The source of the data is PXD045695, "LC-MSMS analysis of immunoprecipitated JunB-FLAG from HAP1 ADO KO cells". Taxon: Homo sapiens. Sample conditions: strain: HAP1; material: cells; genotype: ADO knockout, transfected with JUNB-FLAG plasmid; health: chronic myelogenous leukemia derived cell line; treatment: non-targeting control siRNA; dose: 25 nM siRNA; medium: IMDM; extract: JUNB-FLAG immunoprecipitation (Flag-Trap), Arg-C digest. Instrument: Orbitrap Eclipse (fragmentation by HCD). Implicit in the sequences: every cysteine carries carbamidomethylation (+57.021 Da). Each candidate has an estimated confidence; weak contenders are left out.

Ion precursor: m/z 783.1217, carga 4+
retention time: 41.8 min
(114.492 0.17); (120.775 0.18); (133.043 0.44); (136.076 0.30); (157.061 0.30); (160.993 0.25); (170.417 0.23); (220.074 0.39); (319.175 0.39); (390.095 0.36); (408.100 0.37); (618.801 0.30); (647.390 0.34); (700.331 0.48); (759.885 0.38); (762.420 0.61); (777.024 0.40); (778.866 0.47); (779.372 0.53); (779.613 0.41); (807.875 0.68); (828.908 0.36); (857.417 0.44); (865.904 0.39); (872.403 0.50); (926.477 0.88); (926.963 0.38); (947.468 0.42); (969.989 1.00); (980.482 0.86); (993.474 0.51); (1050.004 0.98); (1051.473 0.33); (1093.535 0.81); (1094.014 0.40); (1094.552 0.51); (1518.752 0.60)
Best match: TGEEDKKINEELESQYQQSMDSKLSGR
ID confidence: highly likely
Error: +0.3 ppm
Backbone bonds with an ion: 9 of 26
Source protein: Small acidic protein (SMAP, O00193)
Location: 69-95
Residues the ladder does not order: T1-E10, E11-L12, S14-Q15, S19-M20, S22-L24, S25-R27
Peaks accounted for: 136.076 Imm-Y, 319.175 y(3), 618.801 y(11)²⁺, 647.390 y(6), 700.331 y(12)²⁺, 762.420 y(7), 778.866 prec-NH3⁴⁺, 807.875 y(14)²⁺, 865.904 b(15)²⁺, 872.403 y(15)²⁺, 980.482 y(9), 993.474 y(17)²⁺